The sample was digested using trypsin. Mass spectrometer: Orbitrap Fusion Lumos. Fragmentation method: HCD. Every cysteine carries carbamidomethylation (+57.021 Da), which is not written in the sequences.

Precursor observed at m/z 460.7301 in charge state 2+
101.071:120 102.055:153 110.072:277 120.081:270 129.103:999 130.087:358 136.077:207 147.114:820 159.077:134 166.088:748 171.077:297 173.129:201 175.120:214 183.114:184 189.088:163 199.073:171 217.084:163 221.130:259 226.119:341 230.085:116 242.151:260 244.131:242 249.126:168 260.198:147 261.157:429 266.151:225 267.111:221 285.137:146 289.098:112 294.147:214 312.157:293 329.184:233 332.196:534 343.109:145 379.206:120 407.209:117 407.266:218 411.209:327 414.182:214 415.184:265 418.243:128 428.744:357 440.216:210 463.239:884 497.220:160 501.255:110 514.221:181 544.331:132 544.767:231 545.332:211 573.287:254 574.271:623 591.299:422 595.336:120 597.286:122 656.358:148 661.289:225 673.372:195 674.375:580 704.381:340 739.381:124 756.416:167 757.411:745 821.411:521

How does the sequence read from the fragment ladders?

The precursor is at m/z 460.7301, its charge is 2+, and its neutral mass is 919.446 Da.

y-ion ladder, read starting at the C-terminus, from H2O plus a proton (19.018):
y1 147.114: +128.096 = K
y2 261.157: +114.043 = N
y3 332.196: +71.039 = A
y4 463.239: +131.043 = M
y5 591.299: +128.060 = Q
y6 704.381: +113.082 = L/I
From the end of the y ladder to the whole peptide (MH+): 216.07 = a gap (could be D + T, or E + S, in either order)

Sequence with mass gaps: <216.07>LQMANK. Each L may be isoleucine.

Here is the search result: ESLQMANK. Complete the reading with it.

- ES: calculated 216.075, observed 216.07
Its calculated mass is 919.443 Da, and the precursor gives 919.446.

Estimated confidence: 0.90
Peaks accounted for: imm(Q) at 101.071, a1 at 102.055, y1-H2O at 129.103, y1-NH3 at 130.087, y1 at 147.114, a2 at 189.088, b2-H2O at 199.073, b2 at 217.084, y2-NH3 at 244.131, y2 at 261.157, b3-H2O at 312.157, int SLQ at 329.184, y3 at 332.196, b4-H2O at 440.216, y4 at 463.239, y5-NH3 at 574.271, y5 at 591.299, y6 at 704.381